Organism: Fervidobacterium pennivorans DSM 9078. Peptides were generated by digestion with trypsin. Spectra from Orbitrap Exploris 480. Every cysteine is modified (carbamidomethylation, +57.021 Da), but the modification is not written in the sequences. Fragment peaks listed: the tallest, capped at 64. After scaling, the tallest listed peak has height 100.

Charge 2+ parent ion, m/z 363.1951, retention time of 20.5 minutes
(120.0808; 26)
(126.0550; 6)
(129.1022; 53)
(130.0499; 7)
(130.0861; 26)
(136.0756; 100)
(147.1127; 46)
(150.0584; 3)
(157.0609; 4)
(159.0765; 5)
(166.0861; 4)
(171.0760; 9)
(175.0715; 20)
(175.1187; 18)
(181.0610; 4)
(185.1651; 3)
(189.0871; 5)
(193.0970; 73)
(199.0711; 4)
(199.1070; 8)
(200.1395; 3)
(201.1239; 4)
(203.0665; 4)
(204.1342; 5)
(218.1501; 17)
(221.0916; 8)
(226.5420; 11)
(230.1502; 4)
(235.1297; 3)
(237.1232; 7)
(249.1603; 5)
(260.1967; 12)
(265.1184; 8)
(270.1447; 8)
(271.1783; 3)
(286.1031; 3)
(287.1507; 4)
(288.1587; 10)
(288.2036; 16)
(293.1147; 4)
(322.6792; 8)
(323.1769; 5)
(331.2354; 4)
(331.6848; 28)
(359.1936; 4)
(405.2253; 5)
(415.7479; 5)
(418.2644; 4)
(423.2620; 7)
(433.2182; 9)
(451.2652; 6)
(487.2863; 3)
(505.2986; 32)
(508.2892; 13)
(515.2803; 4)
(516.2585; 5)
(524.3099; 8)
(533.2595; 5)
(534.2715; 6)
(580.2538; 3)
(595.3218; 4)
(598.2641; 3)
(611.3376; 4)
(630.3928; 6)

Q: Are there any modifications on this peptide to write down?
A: Modifications to report: none.

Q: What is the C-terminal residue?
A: Lysine, symbol K.

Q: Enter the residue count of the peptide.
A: It has 7 residues.

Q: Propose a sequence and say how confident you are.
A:
1. GYSSLAK (98%)

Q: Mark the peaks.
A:
y1-H2O: 129.1022
y1-NH3: 130.0861
imm(Y): 136.0756
y1: 147.1127
SS-H2O internal: 157.0609
SS internal: 175.0715
a2: 193.0970
y2-H2O: 200.1395
y2-NH3: 201.1239
y2: 218.1501
b2: 221.0916
y3: 331.2354
SSLA internal: 359.1936
y4: 418.2644
y5-H2O: 487.2863
y5: 505.2986

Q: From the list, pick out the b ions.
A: b2.